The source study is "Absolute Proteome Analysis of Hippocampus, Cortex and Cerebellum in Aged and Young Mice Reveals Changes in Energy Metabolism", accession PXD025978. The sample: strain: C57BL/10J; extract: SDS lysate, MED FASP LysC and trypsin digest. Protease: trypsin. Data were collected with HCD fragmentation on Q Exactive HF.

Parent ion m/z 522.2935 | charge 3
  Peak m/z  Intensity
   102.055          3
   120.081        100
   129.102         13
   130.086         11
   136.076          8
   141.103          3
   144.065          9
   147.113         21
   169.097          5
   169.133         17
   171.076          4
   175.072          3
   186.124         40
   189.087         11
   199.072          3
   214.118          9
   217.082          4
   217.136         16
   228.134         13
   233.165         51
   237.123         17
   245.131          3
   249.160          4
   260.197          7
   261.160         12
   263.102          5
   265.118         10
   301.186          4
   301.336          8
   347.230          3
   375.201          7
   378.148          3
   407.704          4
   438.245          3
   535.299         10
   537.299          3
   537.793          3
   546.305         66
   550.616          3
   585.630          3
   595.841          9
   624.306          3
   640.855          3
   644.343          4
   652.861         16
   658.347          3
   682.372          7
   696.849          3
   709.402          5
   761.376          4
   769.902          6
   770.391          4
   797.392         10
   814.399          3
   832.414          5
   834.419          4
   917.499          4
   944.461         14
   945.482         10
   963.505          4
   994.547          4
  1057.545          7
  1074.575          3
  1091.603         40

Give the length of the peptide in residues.
Residue count: 13.

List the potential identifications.
FLNVPMFRNVSLK (firm, 99%)

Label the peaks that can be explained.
[(120.081, "immonium F"), (129.102, "y1-H2O"), (130.086, "y1-NH3"), (147.113, "y1"), (186.124, "internal NV-CO"), (214.118, "internal NV"), (228.134, "internal LN"), (233.165, "a2"), (260.197, "y2"), (261.160, "b2"), (347.230, "y3"), (375.201, "b3"), (537.299, "y9-H2O^2"), (537.793, "y9-NH3^2"), (546.305, "y9^2"), (595.841, "y10^2"), (652.861, "y11^2"), (709.402, "y12^2"), (994.547, "y8"), (1074.575, "y9-NH3"), (1091.603, "y9")]

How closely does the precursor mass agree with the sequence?
Calc. m/z 522.2938, error -0.6 ppm.

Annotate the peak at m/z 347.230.
That's y3 at m/z 347.230, in other words the last 3 residues (SLK), charge 1+.